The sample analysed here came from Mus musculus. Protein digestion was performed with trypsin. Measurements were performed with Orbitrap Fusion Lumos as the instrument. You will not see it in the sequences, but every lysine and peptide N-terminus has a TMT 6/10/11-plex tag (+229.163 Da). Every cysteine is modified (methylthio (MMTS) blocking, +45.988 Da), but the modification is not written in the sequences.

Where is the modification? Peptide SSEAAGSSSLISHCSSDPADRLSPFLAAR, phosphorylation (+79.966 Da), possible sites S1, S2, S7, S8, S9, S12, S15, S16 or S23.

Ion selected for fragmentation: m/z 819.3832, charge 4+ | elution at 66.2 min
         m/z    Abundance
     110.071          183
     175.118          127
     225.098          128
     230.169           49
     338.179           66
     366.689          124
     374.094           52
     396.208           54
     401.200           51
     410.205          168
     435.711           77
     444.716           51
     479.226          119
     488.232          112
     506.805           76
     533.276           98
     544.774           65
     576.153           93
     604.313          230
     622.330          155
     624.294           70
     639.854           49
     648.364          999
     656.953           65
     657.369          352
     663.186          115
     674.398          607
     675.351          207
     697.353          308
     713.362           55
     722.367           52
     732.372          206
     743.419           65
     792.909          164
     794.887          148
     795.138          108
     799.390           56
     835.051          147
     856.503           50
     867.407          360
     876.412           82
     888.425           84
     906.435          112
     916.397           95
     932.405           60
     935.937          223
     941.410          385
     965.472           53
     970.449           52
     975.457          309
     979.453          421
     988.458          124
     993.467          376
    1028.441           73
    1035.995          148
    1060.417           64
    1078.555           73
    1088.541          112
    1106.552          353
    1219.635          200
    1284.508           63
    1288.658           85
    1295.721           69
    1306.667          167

S23 carries the modification: SSEAAGSSSLISHCSSDPADRLS(+79.97)PFLAAR. The observation of y12^2 at 697.353 and b17^2 at 941.410 is consistent with S23 and inconsistent with S16. There is a fit between y12^2 at 697.353 and b17^2 at 941.410 and S23, and none between y12^2 at 697.353 and b17^2 at 941.410 and S15. There is a fit between y12^2 at 697.353, b17^2 at 941.410 and b12 at 1306.667 and S23, and none between y12^2 at 697.353, b17^2 at 941.410 and b12 at 1306.667 and S12.

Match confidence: 0.99
Fragment assignments:
110.071	imm H
175.118	y1
225.098	SH internal
230.169	cleaved tag
338.179	ISH internal
374.094	SHC internal
506.805	y9-H3PO4^2
533.276	b3
604.313	b4
648.364	y12-H3PO4^2
656.953	y17^3
657.369	y6-NH3
674.398	y6
675.351	b5
697.353	y12^2
713.362	b13-H2O^2
722.367	b13^2
732.372	b6
743.419	y7-H3PO4
792.909	y15-H3PO4^2
794.887	parent-H3PO4^4
795.138	parent-H3PO4^4+i
856.503	y8-H3PO4
888.425	b8-H2O
906.435	b8
916.397	y16^2
932.405	b17-H2O^2
935.937	y17-H3PO4^2
941.410	b17^2
965.472	a9
975.457	b9-H2O
979.453	y18-H3PO4^2
993.467	b9
1028.441	y18^2
1035.995	y19-H3PO4^2
1078.555	a10
1088.541	b10-H2O
1106.552	b10
1219.635	b11
1288.658	b12-H2O
1295.721	y12-H3PO4
1306.667	b12